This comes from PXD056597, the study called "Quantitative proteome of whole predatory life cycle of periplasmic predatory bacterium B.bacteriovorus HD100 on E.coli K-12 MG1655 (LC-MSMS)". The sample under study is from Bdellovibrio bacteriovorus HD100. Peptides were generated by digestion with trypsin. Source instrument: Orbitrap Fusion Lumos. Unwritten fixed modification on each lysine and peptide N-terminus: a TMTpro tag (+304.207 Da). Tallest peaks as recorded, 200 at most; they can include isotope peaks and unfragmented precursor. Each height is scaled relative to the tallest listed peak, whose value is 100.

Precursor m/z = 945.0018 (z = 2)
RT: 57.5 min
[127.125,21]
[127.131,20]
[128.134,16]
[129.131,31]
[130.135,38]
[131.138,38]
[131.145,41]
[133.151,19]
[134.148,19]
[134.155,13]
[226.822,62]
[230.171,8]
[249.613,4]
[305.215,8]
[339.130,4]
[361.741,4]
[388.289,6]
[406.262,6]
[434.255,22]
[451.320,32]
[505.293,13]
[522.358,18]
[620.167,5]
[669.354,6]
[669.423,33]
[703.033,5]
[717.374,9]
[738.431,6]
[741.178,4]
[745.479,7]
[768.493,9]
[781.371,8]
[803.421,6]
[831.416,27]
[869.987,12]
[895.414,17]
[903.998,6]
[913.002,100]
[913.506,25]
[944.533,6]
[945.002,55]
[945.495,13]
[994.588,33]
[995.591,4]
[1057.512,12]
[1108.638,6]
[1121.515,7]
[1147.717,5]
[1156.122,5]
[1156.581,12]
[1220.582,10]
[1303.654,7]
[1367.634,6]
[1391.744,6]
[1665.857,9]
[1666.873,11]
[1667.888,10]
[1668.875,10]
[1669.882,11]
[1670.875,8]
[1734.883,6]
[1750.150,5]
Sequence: EAM(ox)ENPEVFAK, 0.99
PTMs: oxidation on M3; Theoretical neutral mass: 1887.9897 Da; Precursor mass error: -0.4 ppm; Share of listed intensity explained: 77%; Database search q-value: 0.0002; Species: Bdellovibrio bacteriovorus; Neutral mass: 1887.989 Da; Residues whose order the peaks leave open: M3-E4, P6-E7
Peak labels: reporter ion (127.125) | reporter ion (127.131) | reporter ion (128.134) | reporter ion (129.131) | reporter ion (130.135) | reporter ion (131.138) | reporter ion (131.145) | reporter ion (133.151) | reporter ion (134.148) | reporter ion (134.155) | tag ion (305.215) | a1 (406.262) | b1 (434.255) | y1 (451.320) | b2 (505.293) | y2 (522.358) | y3 (669.423) | b4-CH4SO (717.374) | y4 (768.493) | b4 (781.371) | b5-CH4SO (831.416) | b5 (895.414) | p-CH4SO^2+ (913.002) | p-CH4SO^2+ M+1 (913.506) | p^2+ (945.002) | p^2+ M+1 (945.495) | y6 (994.588) | y6 M+1 (995.591) | b7-CH4SO (1057.512) | y7 (1108.638) | b7 (1121.515) | b8-CH4SO (1156.581) | b8 (1220.582) | b9-CH4SO (1303.654) | b9 (1367.634) | y10-CH4SO (1391.744)